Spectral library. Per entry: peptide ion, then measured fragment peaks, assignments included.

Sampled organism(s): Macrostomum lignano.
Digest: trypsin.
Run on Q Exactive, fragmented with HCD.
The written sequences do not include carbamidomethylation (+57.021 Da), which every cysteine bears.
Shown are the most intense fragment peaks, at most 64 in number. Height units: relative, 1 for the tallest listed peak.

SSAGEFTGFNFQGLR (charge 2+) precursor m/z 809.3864
101.071=0.05 immonium Q
102.055=0.13 immonium E
110.071=0.04
120.081=0.72 immonium F
129.066=0.19 AG internal
129.102=0.34
130.086=0.06
131.082=0.05 SA-CO internal
141.066=0.06 SA-H2O internal
147.076=0.10 a2
147.113=0.19
157.061=0.22 b2-H2O
159.076=0.10 SA internal
170.044=0.03
175.071=0.09 b2
175.119=0.25 y1
181.060=0.07
183.076=0.06
187.072=0.16 GE internal
198.087=0.03
214.118=0.06
221.128=0.07 FT-CO internal
226.155=0.23
228.098=0.26 b3-H2O
231.112=0.06 FT-H2O internal
234.123=0.07 FN-CO internal
240.097=0.05 AGE-H2O internal
241.082=0.05
242.149=0.08
244.166=1.00
249.122=0.08 FT internal
258.109=0.17 AGE internal
259.092=0.06
262.118=0.04 FN internal
277.117=0.10 EF internal
285.119=0.05 b4-H2O
288.202=0.04 y2
303.129=0.10 b4
312.118=0.06
334.139=0.08 GEF internal
345.224=0.16 y3
357.250=0.04
360.154=0.03
386.166=0.03
396.150=0.05
404.177=0.05 a5
405.177=0.05 AGEF internal
414.160=0.07 b5-H2O
432.172=0.06 b5
459.237=0.04
473.282=0.07 y4
620.351=0.05 y5
631.346=0.05
659.353=0.09
734.394=0.16 y6
750.220=0.07
772.434=0.07
881.459=0.09 y7
900.495=0.09
938.485=0.34 y8
999.562=0.03
1039.532=0.27 y9
1113.602=0.06
1186.598=0.21 y10
ID confidence: 99%

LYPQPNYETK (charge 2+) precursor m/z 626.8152
101.072=0.03 immonium Q
102.056=0.01 immonium E
104.107=0.02
110.072=0.01
115.087=0.28
120.081=0.01
122.081=0.02
129.066=0.02
129.102=0.07 y1-H2O
130.086=0.03 y1-NH3
134.993=0.02
136.076=0.63 immonium Y
147.113=0.06 y1
157.061=0.02
159.113=0.03
175.119=0.02
181.097=0.01
184.073=0.04
187.108=0.02
198.124=0.23 PQ-CO internal
209.092=0.02
210.512=0.03
210.523=0.01
212.103=0.09 PN internal
226.119=0.63 PQ internal
230.150=0.02 y2-H2O
248.161=0.14 y2
249.160=0.47 a2
250.119=0.01 NY-CO internal
277.155=0.07 b2
278.114=0.02 NY internal
323.135=0.03
347.172=0.01
359.192=0.04 y3-H2O
375.166=0.10 PNY internal
376.189=0.02 y6 2+
377.204=0.03 y3
394.161=0.01 YET internal
402.235=0.01
407.156=0.01 NYE internal
431.209=0.05 y7-H2O 2+
437.215=0.02 PQPN internal
458.203=0.02
476.214=0.03
480.228=0.07 y8-NH3 2+
487.181=0.01
488.741=0.12 y8 2+
504.209=0.16 PNYE internal
540.267=0.07 y4
587.246=0.03
600.278=0.03 PQPNY internal
605.256=0.05 PNYET internal
623.267=0.02
654.311=0.04 y5
712.293=0.01
729.320=0.03 PQPNYE internal
733.353=0.05 y6-H2O
734.341=0.04 y6-NH3
751.363=1.00 y6
861.409=0.02 y7-H2O
862.395=0.09 y7-NH3
879.421=0.02 y7
941.437=0.01
976.474=0.19 y8
ID confidence: 99%

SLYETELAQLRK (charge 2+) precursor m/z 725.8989
120.081=0.36
129.102=0.05 y1-H2O
136.076=0.72 immonium Y
147.113=0.03 y1
173.129=0.57 a2
175.119=0.03
201.124=0.23 b2
202.082=0.07
210.221=0.03
210.230=0.26
213.087=0.03 ET-H2O internal
217.097=0.08
231.098=0.04 ET internal
234.123=0.03
245.092=0.07
262.119=0.38
263.139=1.00
265.119=0.11 YE-CO internal
281.113=0.04
293.114=0.18 YE internal
296.087=0.03
298.114=0.03
303.213=0.05 y2
314.097=0.09
314.114=0.04
316.125=0.03
319.165=0.05
326.109=0.03
331.141=0.08
332.108=0.06
343.129=0.08
349.152=0.07
360.155=0.04
364.188=0.07 b3
376.150=0.03 YET-H2O internal
377.181=0.04
381.176=0.03
383.135=0.04
394.159=0.05 YET internal
399.185=0.05
400.161=0.05
401.144=0.07
416.297=0.05 y3
417.188=0.03
418.172=0.06
427.178=0.03
445.184=0.09
446.164=0.06
463.192=0.05
479.787=0.05 y8 2+
487.298=0.03
544.356=0.09 y4
600.382=0.04
615.395=0.19 y5
616.834=0.03 y10-H2O 2+
625.844=0.06 y10 2+
661.367=0.08
728.478=0.14 y6
830.470=0.05
857.522=0.14 y7
958.569=0.28 y8
1070.593=0.03 y9-NH3
1087.614=0.17 y9
1250.675=0.13 y10
ID confidence: 99%

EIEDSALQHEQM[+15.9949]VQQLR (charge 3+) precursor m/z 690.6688
101.072=0.06 immonium Q
102.055=0.32 a1
110.072=0.11 immonium H
122.081=0.08
129.066=0.16
129.102=0.15
134.993=0.05
167.020=0.04
170.118=0.05
175.119=0.20 y1
197.129=0.71
199.072=0.05
203.066=0.04 DS internal
208.964=0.12
209.030=0.08
215.139=1.00 a2
225.124=0.23 b2-H2O
227.066=0.09 ED-H2O internal
243.134=0.15 b2
245.077=0.12 ED internal
249.098=0.06 HE-H2O internal
256.093=0.07 DSA-H2O internal
267.109=0.05 HE internal
274.103=0.06 DSA internal
288.203=0.08 y2
296.088=0.04
314.098=0.12
339.130=0.05
354.166=0.06 b3-H2O
367.126=0.05
385.135=0.11
416.261=0.10 y3
469.194=0.04 b4-H2O
538.214=0.05
544.320=0.18 y4
560.797=0.13 y9-CH4SO 2+
592.796=0.22 y9 2+
615.820=0.07
643.390=0.12 y5
647.821=0.10 y10-H2O 2+
648.316=0.12 y10-NH3 2+
681.370=0.06 y11-CH4SO 2+
713.367=0.10 y11 2+
716.886=0.06 y12-CH4SO 2+
726.426=0.07 y6-CH4SO
748.886=0.09 y12 2+
760.403=0.12 y13-CH4SO 2+
781.349=0.04
790.425=0.05 y6
792.402=0.13 y13 2+
817.917=0.13 y14-CH4SO 2+
841.408=0.04 y14-NH3 2+
849.915=0.16 y14 2+
854.484=0.08 y7-CH4SO
873.432=0.07
882.438=0.15 y15-CH4SO 2+
905.432=0.09 y15-H2O 2+
914.436=0.15 y15 2+
918.485=0.08 y7
983.528=0.12 y8-CH4SO
1047.526=0.12 y8
1120.587=0.12 y9-CH4SO
1184.584=0.10 y9
1248.647=0.04 y10-CH4SO
ID confidence: 99%

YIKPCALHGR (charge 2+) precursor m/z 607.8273
101.071=0.03
101.108=0.02 immonium K
102.055=0.06
110.072=0.09 immonium H
120.081=0.02
121.235=0.03
128.699=0.03
129.103=1.00
130.050=0.04
130.086=0.04
136.062=0.06
136.076=0.31 immonium Y
147.113=0.03
152.071=0.12
169.134=0.04
175.119=0.07 y1
203.067=0.04
209.907=0.50
209.920=0.13
232.140=0.03 y2
242.186=0.03 IK internal
249.160=0.26 a2
258.090=0.02 PC internal
265.468=0.02
290.724=0.02
329.127=0.04 PCA internal
352.173=0.05 y3-NH3
360.050=0.03
369.200=0.03 y3
370.567=0.02
405.706=0.07 y7 2+
431.216=0.03
431.353=0.03
461.241=0.03 y8-NH3 2+
469.754=0.16 y8 2+
482.283=0.03 y4
508.481=0.02
553.319=0.04 y5
597.636=0.03
636.292=0.03 PCALHG internal
680.303=0.03
690.253=0.03
713.350=0.08 y6
719.397=0.03
724.418=0.03
793.379=0.05 y7-NH3
810.404=0.49 y7
853.078=0.03
938.494=0.07 y8
ID confidence: 99%

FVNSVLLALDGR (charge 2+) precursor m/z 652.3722
101.071=0.02
102.055=0.04
103.055=0.02
110.072=0.06
115.087=0.02
120.081=1.00 immonium F
127.087=0.03
129.102=0.13
130.087=0.02
136.076=0.08
143.118=0.03
155.081=0.02
157.133=0.03
158.092=0.04 y1-NH3
159.092=0.06
159.113=0.03
166.086=0.03
169.134=0.03
171.113=0.03
173.129=0.05
174.087=0.03 NS-CO internal
175.119=0.12 y1
183.149=0.06
184.072=0.04 NS-H2O internal
185.165=0.05 VL-CO internal
199.181=0.04 LL-CO internal
201.124=0.07 LD-CO internal
202.083=0.06 NS internal
211.144=0.03
212.103=0.07
213.159=0.02 VL internal
214.119=0.03 VN internal
219.150=0.65 a2
227.175=0.03 LL internal
229.119=0.04 LD internal
232.141=0.55 y2
244.166=0.07
247.144=0.19 b2
255.145=0.03
270.109=0.04
283.140=0.11 VNS-H2O internal
288.204=0.07
298.212=0.04 LLA internal
301.150=0.11 VNS internal
304.264=0.02
316.166=0.04
325.186=0.03
330.141=0.03 y3-NH3
347.167=0.05 y3
355.197=0.04
361.187=0.07 b3
414.234=0.03 NSVL internal
430.209=0.10 b4-H2O
448.220=0.04 b4
460.252=0.06 y4
531.289=0.18 y5
543.290=0.05
644.374=0.21 y6
656.372=0.03
757.458=0.32 y7
856.524=0.06 y8
943.560=0.08 y9
1040.573=0.03 y10-NH3
1057.602=0.15 y10
ID confidence: 99%